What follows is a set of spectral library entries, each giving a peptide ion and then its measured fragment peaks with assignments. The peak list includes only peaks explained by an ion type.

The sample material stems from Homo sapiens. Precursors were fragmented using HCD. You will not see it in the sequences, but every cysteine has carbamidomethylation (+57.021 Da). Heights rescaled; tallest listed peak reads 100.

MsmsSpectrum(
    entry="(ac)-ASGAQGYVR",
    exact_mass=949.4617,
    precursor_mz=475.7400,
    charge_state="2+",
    ions=[(117.066,2,"internal SG-CO"),(127.050,2,"internal SG-H2O"),(129.066,2,"internal GA"),(136.076,12,"Y immonium"),(145.061,8,"internal SG"),(158.091,2,"y1-NH3"),(173.092,24,"a2"),(175.119,36,"y1"),(183.076,25,"b2-H2O"),(198.088,2,"internal SGA-H2O"),(200.103,3,"internal AQ"),(201.086,9,"b2"),(216.099,4,"internal SGA"),(240.098,38,"b3-H2O"),(257.124,3,"internal GAQ"),(257.159,7,"y2-NH3"),(258.108,12,"b3"),(274.188,7,"y2"),(301.152,2,"a4"),(311.134,3,"b4-H2O"),(329.145,3,"b4"),(349.151,3,"internal QGY"),(420.225,3,"y3-NH3"),(437.251,11,"y3"),(494.272,100,"y4"),(605.307,25,"y5-NH3"),(622.330,54,"y5"),(693.362,23,"y6"),(733.363,7,"y7-NH3"),(750.388,99,"y7"),(837.415,17,"y8")]
)
Est. probability: 0.99